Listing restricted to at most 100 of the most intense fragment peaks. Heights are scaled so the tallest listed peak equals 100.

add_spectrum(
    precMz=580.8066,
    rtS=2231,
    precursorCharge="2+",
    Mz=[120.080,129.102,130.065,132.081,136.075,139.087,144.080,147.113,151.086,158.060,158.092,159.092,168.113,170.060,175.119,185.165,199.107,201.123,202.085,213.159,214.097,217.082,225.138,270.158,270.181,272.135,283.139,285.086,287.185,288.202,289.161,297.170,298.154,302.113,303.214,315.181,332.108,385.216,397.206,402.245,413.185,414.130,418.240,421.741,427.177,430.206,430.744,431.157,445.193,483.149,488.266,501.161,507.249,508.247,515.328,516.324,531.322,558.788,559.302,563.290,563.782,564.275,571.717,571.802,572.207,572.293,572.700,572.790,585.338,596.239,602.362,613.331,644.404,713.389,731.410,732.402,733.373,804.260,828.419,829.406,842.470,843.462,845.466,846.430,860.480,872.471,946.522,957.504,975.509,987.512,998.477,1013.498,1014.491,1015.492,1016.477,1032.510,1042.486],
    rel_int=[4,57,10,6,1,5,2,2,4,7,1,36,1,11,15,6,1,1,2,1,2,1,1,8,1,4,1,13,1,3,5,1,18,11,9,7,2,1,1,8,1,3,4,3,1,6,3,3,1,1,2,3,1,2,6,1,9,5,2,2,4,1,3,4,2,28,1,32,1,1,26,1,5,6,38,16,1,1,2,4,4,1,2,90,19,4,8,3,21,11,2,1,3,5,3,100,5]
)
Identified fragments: y1 +R 175.119, y2 +N 289.161, y3 +L 402.245, y4 +L 515.328, y5 +S 602.362, y6 +E 731.410, y7 +D 846.430, y8 +W 1032.510, b2 +KW 315.181, b3 +D 430.206, y1-NH3 158.092, y2-NH3 272.135, y3-NH3 385.216, y5-NH3 585.338, y6-H2O 713.389, y7-H2O 828.419, y7-NH3 829.406, y8-H2O 1014.491, y8-NH3 1015.492, y8-NH3++ 508.247, b2-H2O 297.170, b2-NH3 298.154, b3-NH3 413.185, a2 287.185, p-H2O++ 571.802, p-NH3++ 572.293, int. SL 201.123, int. ES 217.082, int. WD 302.113, int. DES 332.108, int. WDE 431.157, int. DESL 445.193, W immonium 159.092, p-NH3++ M+1 572.790
What it could be:
1. KWDESLLNR 99%
Modified residues: none; Chemical formula: C51H81N15O16; Calculated mass: 1159.5986 Da; Intensity explained: 60%; Stretches of unproven order: none

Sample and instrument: Organism(s): Homo sapiens. Protein digestion was performed with trypsin. Ions fragmented via HCD.